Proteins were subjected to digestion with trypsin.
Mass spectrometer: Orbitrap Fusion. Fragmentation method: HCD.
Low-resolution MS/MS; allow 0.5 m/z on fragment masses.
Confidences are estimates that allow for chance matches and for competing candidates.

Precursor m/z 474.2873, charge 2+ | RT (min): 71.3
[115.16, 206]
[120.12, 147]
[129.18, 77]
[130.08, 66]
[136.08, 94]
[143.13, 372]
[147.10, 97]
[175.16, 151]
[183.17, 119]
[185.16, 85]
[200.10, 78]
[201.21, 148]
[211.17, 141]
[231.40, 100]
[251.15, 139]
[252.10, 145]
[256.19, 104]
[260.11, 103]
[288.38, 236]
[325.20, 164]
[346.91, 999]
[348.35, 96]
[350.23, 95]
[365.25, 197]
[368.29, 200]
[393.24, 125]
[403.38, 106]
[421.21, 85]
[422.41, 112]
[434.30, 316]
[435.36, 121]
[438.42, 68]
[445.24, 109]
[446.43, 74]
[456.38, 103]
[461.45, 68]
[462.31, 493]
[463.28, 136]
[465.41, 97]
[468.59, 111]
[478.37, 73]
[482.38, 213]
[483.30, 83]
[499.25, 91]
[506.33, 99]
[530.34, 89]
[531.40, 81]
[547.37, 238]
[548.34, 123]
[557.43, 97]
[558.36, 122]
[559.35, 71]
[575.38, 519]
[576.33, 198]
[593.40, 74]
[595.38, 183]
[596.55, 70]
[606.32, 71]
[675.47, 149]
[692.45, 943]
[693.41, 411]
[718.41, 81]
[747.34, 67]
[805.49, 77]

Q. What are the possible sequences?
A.
* AALPLNHLV, 99%

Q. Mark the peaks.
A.
- a2, 115.16
- b2, 143.13
- b3, 256.19
- y6++, 346.91
- y3-H2O, 350.23
- y3, 368.29
- y7++, 403.38
- a5, 438.42
- prec-H2O++, 465.41
- y4, 482.38
- y4 isotope, 483.30
- y5, 595.38
- y5 isotope, 596.55
- y6, 692.45
- y6 isotope, 693.41
- y7, 805.49

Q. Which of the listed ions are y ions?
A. y3, y4, y5, y6 and y7.